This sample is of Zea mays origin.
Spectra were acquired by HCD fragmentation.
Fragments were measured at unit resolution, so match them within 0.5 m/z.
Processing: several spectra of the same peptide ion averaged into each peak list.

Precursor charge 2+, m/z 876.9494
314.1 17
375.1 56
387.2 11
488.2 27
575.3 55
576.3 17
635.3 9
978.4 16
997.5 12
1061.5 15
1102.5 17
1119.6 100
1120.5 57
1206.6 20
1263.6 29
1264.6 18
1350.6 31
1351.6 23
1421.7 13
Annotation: y4 375.1; y5 488.2; y6 575.3; y11 1119.6; y12 1206.6; y13 1263.6; y14 1350.6; y15 1421.7; y11-NH3 1102.5; b3-H2O 314.1; b11-H2O 1061.5; y6 13C 576.3; y11 13C 1120.5; y13 13C 1264.6; y14 13C 1351.6
Possible sequences:
- AIFASGSPFSNVSLGNGK 0.90
PTMs: none
Molecular formula: C78H121N21O25
Calculated mass: 1751.8842 Da
Bonds covered: 8 of 17